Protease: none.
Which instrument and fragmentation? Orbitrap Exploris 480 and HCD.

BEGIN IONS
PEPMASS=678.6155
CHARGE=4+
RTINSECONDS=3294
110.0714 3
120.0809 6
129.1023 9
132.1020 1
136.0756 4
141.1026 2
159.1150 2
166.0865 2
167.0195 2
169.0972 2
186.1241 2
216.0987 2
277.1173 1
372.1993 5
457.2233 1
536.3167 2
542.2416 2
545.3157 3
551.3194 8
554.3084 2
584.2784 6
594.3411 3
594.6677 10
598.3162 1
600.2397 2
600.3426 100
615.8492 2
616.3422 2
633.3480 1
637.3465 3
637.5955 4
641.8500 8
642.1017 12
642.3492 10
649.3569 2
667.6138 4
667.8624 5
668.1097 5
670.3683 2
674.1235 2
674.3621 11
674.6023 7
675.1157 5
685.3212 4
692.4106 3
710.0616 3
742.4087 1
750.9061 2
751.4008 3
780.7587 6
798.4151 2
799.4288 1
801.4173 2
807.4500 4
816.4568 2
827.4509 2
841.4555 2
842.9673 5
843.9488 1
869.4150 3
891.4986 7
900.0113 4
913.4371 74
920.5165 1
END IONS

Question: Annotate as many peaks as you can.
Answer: 166.0865 is y1 +F, 692.4106 is y5, 920.5165 is y7 +LD, 615.8492 is y10^2+ +PGR, 900.0113 is y15^2+, 600.3426 is y15^3+, 710.0616 is y18^3+ +TLD, 780.7587 is y20^3+ +PD, 216.0987 is b2 +TN, 372.1993 is b3 +R, 584.2784 is b5 +PD, 685.3212 is b6 +T, 798.4151 is b7 +L, 913.4371 is b8 +D, 457.2233 is b8^2+, 277.1173 is y2-H2O, 750.9061 is y12-NH3^2+, 842.9673 is y14-NH3^2+, 891.4986 is y15-NH3^2+, 674.3621 is p-NH3^4+, 141.1026 is int(PA-CO), 169.0972 is int(PA), 120.0809 is F immonium, 751.4008 is y12-NH3^2+ iso1

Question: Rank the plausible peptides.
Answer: TNRPDTLDPALMRPGRLDRKIEF
Probability: 99%
Other possibilities: none